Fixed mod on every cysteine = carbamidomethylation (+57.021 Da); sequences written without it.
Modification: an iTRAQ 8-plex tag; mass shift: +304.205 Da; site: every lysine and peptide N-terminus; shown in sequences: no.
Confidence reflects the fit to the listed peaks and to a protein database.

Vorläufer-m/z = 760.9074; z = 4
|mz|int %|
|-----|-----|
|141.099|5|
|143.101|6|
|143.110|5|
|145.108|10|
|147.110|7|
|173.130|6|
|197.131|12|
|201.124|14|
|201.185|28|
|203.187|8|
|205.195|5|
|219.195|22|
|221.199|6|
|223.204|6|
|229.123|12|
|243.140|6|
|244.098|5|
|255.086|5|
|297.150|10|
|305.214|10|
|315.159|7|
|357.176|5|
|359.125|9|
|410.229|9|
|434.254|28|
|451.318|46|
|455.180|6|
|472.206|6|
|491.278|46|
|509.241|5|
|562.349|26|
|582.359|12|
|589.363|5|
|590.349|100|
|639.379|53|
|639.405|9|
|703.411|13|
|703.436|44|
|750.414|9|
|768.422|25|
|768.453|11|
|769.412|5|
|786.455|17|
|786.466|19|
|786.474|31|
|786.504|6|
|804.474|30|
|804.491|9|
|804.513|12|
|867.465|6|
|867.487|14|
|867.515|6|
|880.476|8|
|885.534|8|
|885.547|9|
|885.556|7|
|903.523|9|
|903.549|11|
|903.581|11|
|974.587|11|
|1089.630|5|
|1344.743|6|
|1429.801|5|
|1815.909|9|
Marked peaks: 451.32 (y(1)), 582.36 (y(2)), 639.38 (y(3)), 768.42 (y(4)), 867.49 (y(5)), 434.25 (b(1)), 491.28 (b(2)), 590.35 (b(3)), 703.44 (b(4)), 804.47 (b(5)), 903.55 (b(6)), 974.59 (b(7)), 1089.63 (b(8)), 750.41 (y(4)-H2O), 786.47 (b(5)-H2O), 885.53 (b(6)-H2O), 1815.91 (b(15)-NH3), 562.35 (a(3)), 173.13 (int(TV-CO)), 201.12 (int(TV)), 357.18 (int(NEL)), 472.21 (int(LDNE)), 305.21 (tag ion)
ID: EGVITVADGNTLDNELEVVEGMK, high
Mods: only the fixed ones
Formula: C116[13C]14H218N32[15N]2O46S
Calculated monoisotopic mass: 3039.5896 Da
Precursor error: +3.6 ppm
Bond coverage: 13 of 22
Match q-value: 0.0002
Order not shown by the fragments: G9-V18

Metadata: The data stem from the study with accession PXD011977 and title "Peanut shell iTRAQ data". The sample was taken from Arachis hypogaea. Recorded for this sample: run type: fraction series; material: shell; extract: high-pH reversed-phase peptide fraction; itraq channels: mixed treatment conditions. Digestion: trypsin. The spectra were recorded on TripleTOF 5600.